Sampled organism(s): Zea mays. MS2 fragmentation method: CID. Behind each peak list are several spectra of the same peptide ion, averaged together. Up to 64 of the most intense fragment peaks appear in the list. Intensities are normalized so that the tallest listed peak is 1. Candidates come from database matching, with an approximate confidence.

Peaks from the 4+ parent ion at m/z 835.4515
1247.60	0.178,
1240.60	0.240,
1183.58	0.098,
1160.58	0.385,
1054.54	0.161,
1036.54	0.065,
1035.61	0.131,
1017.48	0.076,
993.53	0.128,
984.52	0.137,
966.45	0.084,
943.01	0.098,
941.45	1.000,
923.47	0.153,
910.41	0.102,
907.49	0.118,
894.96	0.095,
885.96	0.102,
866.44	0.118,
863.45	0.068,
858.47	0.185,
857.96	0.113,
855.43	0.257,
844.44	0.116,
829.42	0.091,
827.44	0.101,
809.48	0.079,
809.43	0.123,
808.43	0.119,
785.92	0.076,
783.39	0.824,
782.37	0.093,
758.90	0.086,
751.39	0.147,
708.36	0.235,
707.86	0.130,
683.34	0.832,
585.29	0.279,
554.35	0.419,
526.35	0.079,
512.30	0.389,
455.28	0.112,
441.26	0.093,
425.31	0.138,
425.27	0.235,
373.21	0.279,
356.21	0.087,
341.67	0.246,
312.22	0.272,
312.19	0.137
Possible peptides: {"VVLLEPDRLPSDPSPVVATIGEISATPPDPTR": "confident, 99%"}
Mods: none; Chemical formula: C148H244N38O49; Share of listed intensity explained: 56%; Bonds covered: 18 of 31; Order taken from the database: P6-L9, P10-P15, S24-A25, P28-D29, P30-R32
Fragment assignments: 373.21 is y3, 585.29 is y5, 341.67 is y6++, 783.39 is y7, 941.45 is y9, 1054.54 is y10, 1183.58 is y11, 1240.60 is y12, 785.92 is y30++++, 312.22 is b3, 425.31 is b4, 554.35 is b5, 1035.61 is b9, 808.43 is b15++, 857.96 is b16++, 907.49 is b17++, 943.01 is b18++, 993.53 is b19++, 1036.54 is y10-H2O, 751.39 is b14-NH3++, 984.52 is b19-H2O++, 526.35 is a5, 356.21 is int(LLE), 455.28 is int(VLLE), 858.47 is b16++ iso1